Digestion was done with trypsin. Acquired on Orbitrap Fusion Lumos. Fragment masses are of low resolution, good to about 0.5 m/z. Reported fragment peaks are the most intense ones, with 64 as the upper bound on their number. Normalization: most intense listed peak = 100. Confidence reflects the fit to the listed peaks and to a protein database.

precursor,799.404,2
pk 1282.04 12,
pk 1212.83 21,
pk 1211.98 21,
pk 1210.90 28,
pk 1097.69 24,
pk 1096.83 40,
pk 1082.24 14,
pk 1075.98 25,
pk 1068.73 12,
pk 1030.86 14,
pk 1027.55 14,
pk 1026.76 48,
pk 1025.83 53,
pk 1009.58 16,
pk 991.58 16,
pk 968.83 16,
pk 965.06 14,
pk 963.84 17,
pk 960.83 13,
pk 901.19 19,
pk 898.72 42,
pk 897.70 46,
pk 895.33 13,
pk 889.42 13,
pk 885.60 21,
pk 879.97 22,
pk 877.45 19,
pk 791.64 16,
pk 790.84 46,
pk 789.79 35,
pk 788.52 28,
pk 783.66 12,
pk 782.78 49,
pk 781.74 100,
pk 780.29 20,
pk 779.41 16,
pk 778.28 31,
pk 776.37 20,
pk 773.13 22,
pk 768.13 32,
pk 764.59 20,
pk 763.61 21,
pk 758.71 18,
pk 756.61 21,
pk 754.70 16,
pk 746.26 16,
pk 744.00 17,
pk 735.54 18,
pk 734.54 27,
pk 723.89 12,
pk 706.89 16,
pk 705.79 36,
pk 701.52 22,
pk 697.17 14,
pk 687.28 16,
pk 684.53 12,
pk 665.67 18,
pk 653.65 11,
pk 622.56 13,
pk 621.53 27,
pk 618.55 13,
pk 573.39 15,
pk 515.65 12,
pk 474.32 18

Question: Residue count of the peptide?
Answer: 15 residues in total.

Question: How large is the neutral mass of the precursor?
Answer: The m/z less the proton mass (1.00728), all multiplied by 2, is 1596.793 Da.

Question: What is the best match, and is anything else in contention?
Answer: STGAANAQYLM(+15.99)SIVR, probability 99%

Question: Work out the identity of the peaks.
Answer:
  474.32 y(4) or a(6)
  573.39 b(7)
  621.53 y(5)
  622.56 y(5) M+1
  684.53 b(8)-NH3
  701.52 b(8)
  705.79 y(13)(2+)
  734.54 y(6)
  790.84 p-H2O(2+)
  897.70 y(7)
  1025.83 y(8)
  1096.83 y(9)
  1097.69 y(9) M+1
  1210.90 y(10)
  1211.98 y(10) M+1
  1282.04 y(11)